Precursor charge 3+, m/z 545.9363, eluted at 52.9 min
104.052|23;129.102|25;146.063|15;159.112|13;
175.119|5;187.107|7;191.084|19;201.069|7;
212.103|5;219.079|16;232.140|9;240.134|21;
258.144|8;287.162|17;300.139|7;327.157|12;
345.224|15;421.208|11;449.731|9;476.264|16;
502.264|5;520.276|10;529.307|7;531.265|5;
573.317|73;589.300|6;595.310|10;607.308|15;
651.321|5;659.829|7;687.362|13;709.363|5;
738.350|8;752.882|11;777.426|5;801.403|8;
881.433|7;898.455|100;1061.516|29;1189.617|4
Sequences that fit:
1) MSVEKYPNNPMLGR (almost certain)
PTMs: none
Precursor mass error: -2.3 ppm
Share of listed intensity explained: 85%
Cleavages seen: 13 of 13
Order taken from the database: none
Peak identities:
- 104.052: immonium M
- 159.112: internal-SV-28
- 175.119: y1
- 187.107: internal-SV
- 191.084: a2
- 201.069: b2-18
- 212.103: internal-PN
- 219.079: b2
- 232.140: y2
- 240.134: internal-EK-18
- 258.144: internal-EK
- 287.162: y5^2+
- 300.139: b3-18
- 345.224: y3
- 421.208: internal-EKY
- 449.731: y8^2+
- 476.264: y4
- 520.276: internal-VEKY
- 531.265: y9^2+
- 573.317: y5
- 595.310: y10^2+
- 651.321: y11-17^2+
- 659.829: y11^2+
- 687.362: y6
- 709.363: y12^2+
- 738.350: b6
- 752.882: y13^2+
- 801.403: y7
- 881.433: y8-17
- 898.455: y8
- 1061.516: y9
- 1189.617: y10

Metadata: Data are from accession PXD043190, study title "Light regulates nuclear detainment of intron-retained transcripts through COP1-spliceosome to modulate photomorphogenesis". The biological source of the sample is Arabidopsis thaliana. Experimental condition: genotype: DCS3 overexpression (HA tag); treatment: immunoprecipitation bait DCS3 (HA tag). Proteolytic enzyme: trypsin. Precursors were fragmented using HCD; instrument: Orbitrap Fusion.